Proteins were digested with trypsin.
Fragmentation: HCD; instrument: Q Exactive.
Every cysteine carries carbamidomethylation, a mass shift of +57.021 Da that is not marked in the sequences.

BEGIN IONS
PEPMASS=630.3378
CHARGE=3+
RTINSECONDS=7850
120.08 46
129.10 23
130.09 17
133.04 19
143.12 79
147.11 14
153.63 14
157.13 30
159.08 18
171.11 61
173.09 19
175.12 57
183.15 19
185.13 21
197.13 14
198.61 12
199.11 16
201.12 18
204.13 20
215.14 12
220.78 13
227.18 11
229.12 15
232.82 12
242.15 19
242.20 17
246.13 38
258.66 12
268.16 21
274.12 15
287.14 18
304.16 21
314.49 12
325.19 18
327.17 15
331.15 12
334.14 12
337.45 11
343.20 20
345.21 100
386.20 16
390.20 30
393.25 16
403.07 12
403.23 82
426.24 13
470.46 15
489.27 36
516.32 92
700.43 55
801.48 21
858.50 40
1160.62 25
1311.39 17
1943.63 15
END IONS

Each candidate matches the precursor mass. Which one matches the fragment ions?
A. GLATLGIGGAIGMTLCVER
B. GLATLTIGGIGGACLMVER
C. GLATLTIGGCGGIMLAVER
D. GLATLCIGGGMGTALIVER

D

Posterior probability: 0.99
Peak identities: 133.04 imm(C(cam)), 143.12 a(2), 157.13 internal LA-CO, 159.08 internal GT, 171.11 b(2), 173.09 internal AT, 175.12 y(1), 185.13 internal LA, 197.13 internal TL-H2O, 201.12 internal VE-CO, 215.14 internal TL, 227.18 internal LI, 229.12 internal VE, 242.15 b(3), 246.13 internal LC-CO, 258.66 y(4)(2+), 274.12 internal LC, 287.14 y(2)-NH3, 304.16 y(2), 325.19 b(4)-H2O, 343.20 b(4), 386.20 y(3)-NH3, 403.23 y(3), 516.32 y(4), 700.43 y(6), 801.48 y(7), 858.50 y(8), 1160.62 y(12)